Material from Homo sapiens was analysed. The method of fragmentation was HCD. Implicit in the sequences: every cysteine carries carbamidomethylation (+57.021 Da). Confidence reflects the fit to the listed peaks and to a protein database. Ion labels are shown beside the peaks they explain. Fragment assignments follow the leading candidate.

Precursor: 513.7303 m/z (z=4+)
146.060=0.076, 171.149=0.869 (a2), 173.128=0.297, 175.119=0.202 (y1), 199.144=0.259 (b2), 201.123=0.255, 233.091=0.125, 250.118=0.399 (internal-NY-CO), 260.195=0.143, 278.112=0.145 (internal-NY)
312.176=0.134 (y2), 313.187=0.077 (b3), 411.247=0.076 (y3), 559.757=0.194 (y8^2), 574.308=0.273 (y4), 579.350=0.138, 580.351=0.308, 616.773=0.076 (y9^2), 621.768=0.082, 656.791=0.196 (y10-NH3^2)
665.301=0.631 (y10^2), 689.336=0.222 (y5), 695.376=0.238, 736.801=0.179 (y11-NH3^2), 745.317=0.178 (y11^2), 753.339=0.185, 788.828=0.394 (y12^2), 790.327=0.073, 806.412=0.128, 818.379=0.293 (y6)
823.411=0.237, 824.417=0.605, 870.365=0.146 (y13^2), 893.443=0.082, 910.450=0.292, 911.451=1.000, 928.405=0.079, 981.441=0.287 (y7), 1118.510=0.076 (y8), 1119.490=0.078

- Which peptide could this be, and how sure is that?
  VVNYSCPNHYEDYVHR
P(correct): 99%

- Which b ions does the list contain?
  b2 and b3.

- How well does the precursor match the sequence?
  Theory gives m/z 513.7312; the error is then -1.7 ppm.

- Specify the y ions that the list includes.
  y1, y2, y3, y4, y5, y6, y7, y8, y9, y10, y11, y12 and y13.